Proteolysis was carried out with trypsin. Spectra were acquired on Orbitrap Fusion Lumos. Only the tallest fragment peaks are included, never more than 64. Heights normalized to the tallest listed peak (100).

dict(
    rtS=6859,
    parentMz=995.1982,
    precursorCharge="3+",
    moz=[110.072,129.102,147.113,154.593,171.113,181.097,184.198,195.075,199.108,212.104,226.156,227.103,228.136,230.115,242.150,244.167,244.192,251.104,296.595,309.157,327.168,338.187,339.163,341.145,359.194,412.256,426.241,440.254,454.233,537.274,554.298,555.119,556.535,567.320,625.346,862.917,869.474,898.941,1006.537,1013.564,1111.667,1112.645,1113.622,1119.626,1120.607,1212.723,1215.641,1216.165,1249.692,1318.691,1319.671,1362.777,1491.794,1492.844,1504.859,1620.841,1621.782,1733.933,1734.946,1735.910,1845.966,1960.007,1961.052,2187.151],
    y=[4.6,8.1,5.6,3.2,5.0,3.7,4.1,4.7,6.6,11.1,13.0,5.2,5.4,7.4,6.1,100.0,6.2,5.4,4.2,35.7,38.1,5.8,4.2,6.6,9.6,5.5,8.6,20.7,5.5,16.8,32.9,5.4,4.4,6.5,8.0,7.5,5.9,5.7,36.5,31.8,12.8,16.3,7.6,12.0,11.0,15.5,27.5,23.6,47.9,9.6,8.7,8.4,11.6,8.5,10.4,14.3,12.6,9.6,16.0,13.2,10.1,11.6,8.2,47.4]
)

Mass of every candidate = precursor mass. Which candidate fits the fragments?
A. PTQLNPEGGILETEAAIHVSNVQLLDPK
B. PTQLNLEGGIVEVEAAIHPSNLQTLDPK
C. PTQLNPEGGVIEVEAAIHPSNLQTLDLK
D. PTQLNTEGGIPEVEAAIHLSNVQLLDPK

PTQLNPEGGILETEAAIHVSNVQLLDPK, choice A.

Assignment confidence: confident
Explained peaks: H immonium at 110.072, y1-H2O+ at 129.102, y1+ at 147.113, a2+ at 171.113, b2-H2O+ at 181.097, b2+ at 199.108, internal NP at 212.104, y2-H2O+ at 226.156, internal PE at 227.103, internal LN at 228.136, internal TQ at 230.115, internal QL at 242.150, y2+ at 244.167, b3-H2O+ at 309.157, b3+ at 327.168, internal NPE at 341.145, y3+ at 359.194, a4+ at 412.256, b4+ at 440.254, internal LNPE at 454.233, b5-NH3+ at 537.274, b5+ at 554.298, y11++ at 625.346, y9+ at 1013.564, y10+ at 1112.645, b11+ at 1120.607, y23++ at 1215.641, y11+ at 1249.692, y12+ at 1362.777, y14+ at 1504.859, y16+ at 1734.946, y17-H2O+ at 1845.966, y21-NH3+ at 2187.151